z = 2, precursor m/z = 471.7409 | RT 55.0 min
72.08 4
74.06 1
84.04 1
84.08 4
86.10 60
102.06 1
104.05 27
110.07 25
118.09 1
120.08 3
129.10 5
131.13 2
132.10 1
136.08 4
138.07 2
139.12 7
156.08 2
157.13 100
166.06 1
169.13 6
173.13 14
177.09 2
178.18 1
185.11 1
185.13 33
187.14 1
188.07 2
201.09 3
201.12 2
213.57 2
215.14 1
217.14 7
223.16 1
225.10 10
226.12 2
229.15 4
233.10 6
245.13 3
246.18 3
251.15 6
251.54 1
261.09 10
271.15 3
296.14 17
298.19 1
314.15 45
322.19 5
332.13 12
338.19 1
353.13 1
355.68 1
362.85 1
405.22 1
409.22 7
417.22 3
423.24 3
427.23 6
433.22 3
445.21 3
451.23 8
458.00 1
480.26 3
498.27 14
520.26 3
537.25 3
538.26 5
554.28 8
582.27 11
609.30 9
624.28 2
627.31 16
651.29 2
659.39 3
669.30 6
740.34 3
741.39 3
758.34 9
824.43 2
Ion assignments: 177.09 (y2 +SA); 314.15 (y3 +H); 427.23 (y4 +I); 498.27 (y5 +A); 627.31 (y6 +E); 758.34 (y7 +M); 185.13 (b2 +AL); 445.21 (b4 +ME); 296.14 (y3-H2O); 409.22 (y4-H2O); 480.26 (y5-H2O); 609.30 (y6-H2O); 740.34 (y7-H2O); 157.13 (a2); 417.22 (a4); 201.09 (EA internal); 217.14 (LM-CO internal); 223.16 (IH-CO internal); 225.10 (HS internal); 233.10 (ME-CO internal); 245.13 (LM internal); 251.15 (IH internal); 261.09 (ME internal); 322.19 (AIH internal); 332.13 (MEA internal); 338.19 (IHS internal); 451.23 (EAIH internal); 84.04 (immonium E-H2O); 86.10 (immonium L/I); 102.06 (immonium E); 104.05 (immonium M); 110.07 (immonium H)
Sequences that fit:
1. ALMEAIHSA [0.99]
Calculated mass: 941.4641 Da | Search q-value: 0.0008 | Protein match: Protein cordon-bleu (COBL, O75128) | Protein's organism: Homo sapiens | Observed mass: 941.467 Da

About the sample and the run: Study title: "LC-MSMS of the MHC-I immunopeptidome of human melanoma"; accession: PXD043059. The sample originates from Homo sapiens. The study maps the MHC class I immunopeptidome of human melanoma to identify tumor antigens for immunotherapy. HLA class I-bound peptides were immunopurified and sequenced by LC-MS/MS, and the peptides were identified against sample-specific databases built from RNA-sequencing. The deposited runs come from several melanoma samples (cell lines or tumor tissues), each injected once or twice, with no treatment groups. The sample: extract: MHC class I immunoprecipitated peptides. No protease digestion was performed before the peptides were measured. Run on orbitrap.